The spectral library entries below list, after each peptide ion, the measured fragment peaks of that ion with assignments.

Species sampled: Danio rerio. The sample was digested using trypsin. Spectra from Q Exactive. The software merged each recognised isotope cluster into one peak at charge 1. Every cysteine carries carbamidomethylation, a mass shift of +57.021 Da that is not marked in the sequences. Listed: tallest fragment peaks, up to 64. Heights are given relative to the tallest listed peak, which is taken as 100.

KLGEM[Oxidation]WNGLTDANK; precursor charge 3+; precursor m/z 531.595
102.0553 4 imm(E)
110.0716 24
120.0809 14
123.0804 3
129.1023 31 y1-H2O
130.0652 18
130.0865 5 y1-NH3
136.0757 17
141.1022 8 b3-H2O++
143.1172 4
147.1128 9 y1
155.1177 5
158.0922 3
159.0913 16 imm(W)
173.1283 3
175.1188 14
183.1127 7
185.1646 4
197.1283 3
199.1804 9
200.1390 18
201.1233 7
202.0539 4
205.0799 4
215.1389 3
217.0823 4
226.1189 3
227.1751 4
228.1341 3
240.1347 3
244.1290 3 y2-NH3
251.1500 4
261.1538 10 y2
267.0296 25
284.0560 100
288.2027 9
296.0562 3
296.1054 8
315.1654 3 y3-NH3
324.1017 3
332.1923 7 y3
341.0775 3
380.1938 3
428.2496 3 b4
447.2205 6 y4
462.2669 6
480.2498 6
511.2863 4 b5-CH4SO
523.2795 7
548.2670 20 y5
576.3037 3
577.2941 8
657.2983 12
660.3315 16
694.3499 3
705.3442 5
718.3723 7 y7
724.3271 6 y13-NH3++
770.3843 8
804.4208 7
942.4528 3
1002.5131 13
1019.5328 12
1063.5575 29
Match confidence: secure, 99%

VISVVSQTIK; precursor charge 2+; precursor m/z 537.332
101.0713 3 imm(Q)
102.0552 2
107.0494 2
110.0716 11
119.0731 2
120.0810 12
127.0866 7
129.1024 13 y1-H2O
130.0863 7 y1-NH3
133.0761 100
135.0678 3
136.0758 19
137.0829 3
147.1128 11 y1
152.0707 4
155.0816 8
159.1125 8
173.1286 2
175.1189 8
183.1129 2
183.1493 2
185.1648 77 a2
187.1076 6
187.1447 4
197.0379 3
201.1226 4
213.1597 20 b2
215.1395 4
216.0977 3
217.0407 2
218.0479 2
228.1341 2
234.0437 3
234.1445 2
243.1340 2
252.0543 10
254.0547 5
260.1974 4 y2
267.0294 12
282.1811 9 b3-H2O
284.0555 23
286.1764 2 internal SVV
296.0560 5
299.0616 5
299.1356 3 internal SQT-H2O
300.1922 3 b3
317.1451 3 internal SQT
341.0769 4
361.2439 5 y3
398.2025 2
412.2206 2
416.2152 2 internal VSQT
566.2930 3
576.3328 13 y5
584.3005 4
602.3129 3
675.4037 18 y6
740.3627 2
774.4758 5 y7
843.4843 3 y8-H2O
860.4568 3
861.5028 50 y8
974.5732 2
1116.5786 3
Match confidence: secure, 99%

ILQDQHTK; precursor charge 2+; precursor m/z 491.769
101.0713 17 imm(Q)
102.0558 4
102.1281 100
103.7051 2
110.0713 24 imm(H)
119.0819 5
129.0045 2
129.0661 3
129.1024 27 y1-H2O
130.0862 9 y1-NH3
130.2858 2
136.0618 3
138.2453 2
145.0970 7
147.1124 20 y1
165.2114 4
173.0906 3
187.4489 3
199.1801 62 a2
201.1234 4
227.1746 16 b2
229.1203 3
230.1128 8
234.1452 10
242.1491 8 internal LQ
244.1657 6
245.0774 3
248.1602 13 y2
258.1465 6
361.1667 4
363.6703 6
369.6780 3 y6-H2O++
377.6692 6
378.6844 5 y6++
385.2181 8 y3
395.6141 3
417.7067 3
425.3008 3
429.6990 5
485.2173 10
495.2674 4 y4-H2O
496.2495 5 y4-NH3
513.2744 7 y4
546.2344 5
610.2670 3
617.2719 10
628.3037 18 y5
738.3494 12 y6-H2O
739.3365 31 y6-NH3
756.3628 41 y6
869.4479 35 y7
1071.4666 6
1098.4622 26
Match confidence: secure, 99%